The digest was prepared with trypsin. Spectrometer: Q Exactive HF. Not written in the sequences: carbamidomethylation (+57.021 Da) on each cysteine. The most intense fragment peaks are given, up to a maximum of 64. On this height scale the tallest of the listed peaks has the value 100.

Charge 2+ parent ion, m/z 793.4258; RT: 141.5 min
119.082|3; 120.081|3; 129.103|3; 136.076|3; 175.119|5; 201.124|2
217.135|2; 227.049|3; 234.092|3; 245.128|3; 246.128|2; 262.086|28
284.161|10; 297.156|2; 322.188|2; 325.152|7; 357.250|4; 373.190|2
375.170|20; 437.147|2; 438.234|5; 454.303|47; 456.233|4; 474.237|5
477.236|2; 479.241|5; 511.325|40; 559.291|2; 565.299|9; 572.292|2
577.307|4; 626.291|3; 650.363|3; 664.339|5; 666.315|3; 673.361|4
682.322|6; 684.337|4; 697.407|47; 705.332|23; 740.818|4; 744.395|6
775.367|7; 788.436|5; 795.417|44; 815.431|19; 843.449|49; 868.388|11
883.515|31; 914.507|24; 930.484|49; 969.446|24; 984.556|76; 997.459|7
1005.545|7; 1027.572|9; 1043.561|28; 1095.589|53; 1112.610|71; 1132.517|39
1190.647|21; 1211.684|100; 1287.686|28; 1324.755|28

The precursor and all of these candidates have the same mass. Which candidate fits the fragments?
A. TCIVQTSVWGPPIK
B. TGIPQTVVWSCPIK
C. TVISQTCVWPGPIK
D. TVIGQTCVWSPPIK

Candidate A, TCIVQTSVWGPPIK. Matching b and y ions: 12 for A, 1 for B, 4 for C and 3 for D.

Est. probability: 99%
Annotated peaks:
357.25 y3+
454.30 y4+
511.33 y5+
697.41 y6+
883.52 y8+
984.56 y9+
1112.61 y10+
1211.68 y11+
1324.76 y12+
262.09 b2+
375.17 b3+
474.24 b4+
129.10 y1-H2O+
1095.59 y10-NH3+
456.23 b4-H2O+
234.09 a2+
373.19 CIV internal